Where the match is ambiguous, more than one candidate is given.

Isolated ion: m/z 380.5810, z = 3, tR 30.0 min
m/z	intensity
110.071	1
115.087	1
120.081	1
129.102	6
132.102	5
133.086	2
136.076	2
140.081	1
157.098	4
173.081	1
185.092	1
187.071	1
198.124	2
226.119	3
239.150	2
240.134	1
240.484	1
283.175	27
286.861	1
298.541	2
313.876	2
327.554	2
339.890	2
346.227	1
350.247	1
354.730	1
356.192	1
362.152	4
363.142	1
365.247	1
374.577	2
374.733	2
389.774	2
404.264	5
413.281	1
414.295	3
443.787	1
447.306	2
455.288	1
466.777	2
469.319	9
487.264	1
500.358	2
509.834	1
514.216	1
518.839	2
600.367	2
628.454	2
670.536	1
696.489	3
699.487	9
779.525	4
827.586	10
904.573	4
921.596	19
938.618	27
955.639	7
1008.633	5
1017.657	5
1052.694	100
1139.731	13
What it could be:
* SPQKAKRIVL, probability 99%
Share of listed intensity explained: 59%; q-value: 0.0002; Source protein: Chloride anion exchanger (SLC26A3, P40879); Organism: Homo sapiens
Peak assignments:
132.10,y1
500.36,y4
628.45,y5
699.49,y6
350.25,y6++
827.59,y7
414.30,y7++
955.64,y8
1052.69,y9
185.09,b2
455.29,b8++
1008.63,b9
938.62,y8-NH3
157.10,a2
374.58,parent-H2O+++
1139.73,parent
198.12,PQ-CO internal
226.12,PQ internal

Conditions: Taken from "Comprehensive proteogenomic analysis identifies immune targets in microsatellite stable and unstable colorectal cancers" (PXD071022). Sample from Homo sapiens. Conditions of this sample: material: primary tumor tissue (colon); clinical group: colorectal adenocarcinoma; extract: HLA class I peptides (W6/32 immunoprecipitation). The samples were not digested with a protease. MS instrument: Orbitrap Ascend.